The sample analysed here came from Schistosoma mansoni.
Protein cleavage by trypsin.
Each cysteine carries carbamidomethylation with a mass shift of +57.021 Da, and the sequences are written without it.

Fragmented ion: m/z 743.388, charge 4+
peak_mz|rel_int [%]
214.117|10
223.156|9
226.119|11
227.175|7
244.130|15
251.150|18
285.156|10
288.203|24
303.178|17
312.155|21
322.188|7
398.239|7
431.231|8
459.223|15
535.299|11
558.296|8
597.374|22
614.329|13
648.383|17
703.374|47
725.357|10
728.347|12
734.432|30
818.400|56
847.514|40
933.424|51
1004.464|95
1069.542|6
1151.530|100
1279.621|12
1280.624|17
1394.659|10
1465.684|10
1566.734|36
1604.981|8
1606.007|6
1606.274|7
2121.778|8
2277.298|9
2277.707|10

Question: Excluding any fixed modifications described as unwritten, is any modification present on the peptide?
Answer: None.

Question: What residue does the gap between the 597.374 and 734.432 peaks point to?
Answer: Measured gap 137.058 versus residue mass 137.059: a match to histidine (H).

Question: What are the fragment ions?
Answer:
288.203 y2 +IR
703.374 y6
818.400 y7 +D
933.424 y8 +D
1004.464 y9 +A
1151.530 y10 +F
1279.621 y11 +K
1394.659 y12 +D
1465.684 y13 +A
1566.734 y14 +T
597.374 b6
734.432 b7 +H
847.514 b8 +L
614.329 y5-H2O
214.117 int. NV
223.156 int. IH-CO
244.130 int. DK
251.150 int. IH
285.156 int. NVA
312.155 int. PVD
322.188 int. AIH
398.239 int. NVAI
459.223 int. PVDF
558.296 int. PVDFV
1280.624 y11 13C

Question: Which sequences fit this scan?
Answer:
- AKNVAIHLPVDFVTADKFADDANTEIR (0.99)

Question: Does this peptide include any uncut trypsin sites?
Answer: 2 left uncut: after K2 and K17.

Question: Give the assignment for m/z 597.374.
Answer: The annotation at m/z 597.374 is b6, which stands for the first 6 residues (AKNVAI), charge 1+.